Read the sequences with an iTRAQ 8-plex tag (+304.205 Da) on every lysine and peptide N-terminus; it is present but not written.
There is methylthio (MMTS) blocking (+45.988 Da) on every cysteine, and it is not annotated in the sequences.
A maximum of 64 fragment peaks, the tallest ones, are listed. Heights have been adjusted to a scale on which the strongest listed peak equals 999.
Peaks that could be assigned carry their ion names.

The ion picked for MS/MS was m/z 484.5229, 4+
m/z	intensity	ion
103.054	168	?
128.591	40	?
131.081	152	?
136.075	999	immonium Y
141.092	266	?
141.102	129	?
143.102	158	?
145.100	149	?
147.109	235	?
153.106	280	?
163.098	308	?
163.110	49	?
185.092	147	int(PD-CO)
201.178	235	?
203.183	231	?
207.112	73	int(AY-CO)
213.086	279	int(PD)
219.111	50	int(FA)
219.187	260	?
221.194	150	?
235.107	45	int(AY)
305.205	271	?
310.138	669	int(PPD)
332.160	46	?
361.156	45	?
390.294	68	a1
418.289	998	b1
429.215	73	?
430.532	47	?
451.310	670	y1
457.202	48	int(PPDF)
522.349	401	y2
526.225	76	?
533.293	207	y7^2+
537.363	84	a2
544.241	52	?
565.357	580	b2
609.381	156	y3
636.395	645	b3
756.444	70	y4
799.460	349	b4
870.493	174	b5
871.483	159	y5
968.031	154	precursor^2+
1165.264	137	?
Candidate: LFAYAPPDFSAK (0.99)
Mods: only the fixed ones
Formula: C79[13C]14H139N19[15N]2O23
Monoisotopic mass: 1934.0763 Da
Mass error: -7.1 ppm
Bond coverage: 10 of 11
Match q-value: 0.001
Source protein: ADP-ribose pyrophosphatase, mitochondrial (NUDT9, A0A0V1FPS7)
Protein positions: 1085-1096

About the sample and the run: Organism(s): Trichinella pseudospiralis. Excretory-secretory products of muscle larvae from three geographic isolates of Trichinella pseudospiralis (Russia, USA, Australia) were compared by iTRAQ-based quantitative proteomics. Each isolate was labelled with two iTRAQ channels, and all six were pooled, so every run holds all isolates. The sample was digested using trypsin. Source instrument: Q Exactive.